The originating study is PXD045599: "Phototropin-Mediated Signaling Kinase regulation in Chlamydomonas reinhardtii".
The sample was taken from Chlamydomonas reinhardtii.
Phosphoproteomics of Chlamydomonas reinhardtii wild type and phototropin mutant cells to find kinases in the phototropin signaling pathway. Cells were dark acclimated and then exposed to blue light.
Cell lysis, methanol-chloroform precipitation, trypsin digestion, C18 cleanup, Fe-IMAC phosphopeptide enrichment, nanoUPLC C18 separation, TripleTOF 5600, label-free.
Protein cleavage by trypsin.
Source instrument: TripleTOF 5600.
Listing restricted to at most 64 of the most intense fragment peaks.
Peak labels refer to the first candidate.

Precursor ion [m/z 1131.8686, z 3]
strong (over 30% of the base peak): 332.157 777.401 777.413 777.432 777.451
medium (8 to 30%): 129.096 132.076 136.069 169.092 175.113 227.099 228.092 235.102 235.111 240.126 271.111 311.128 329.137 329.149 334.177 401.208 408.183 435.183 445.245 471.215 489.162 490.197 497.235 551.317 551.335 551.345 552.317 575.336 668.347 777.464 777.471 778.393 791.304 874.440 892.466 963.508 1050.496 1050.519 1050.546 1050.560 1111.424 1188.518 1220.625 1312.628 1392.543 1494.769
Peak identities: y(6) = 777.432 | b(4)-H2O = 329.149 | y(7) = 892.466 | y(9) = 1050.519 | int(LTGE) = 401.208 | int(PGDYG) = 490.197 | b(6)-H2O = 497.235 | y(4) = 551.335 | b(9)-H2O = 874.440 | y(8) = 963.508 | y(11) = 1220.625
Candidate: SGTTPAYLTGEFPGDYGWDSAGLSADPETFKR (weak)
Measured neutral mass: 3392.584 Da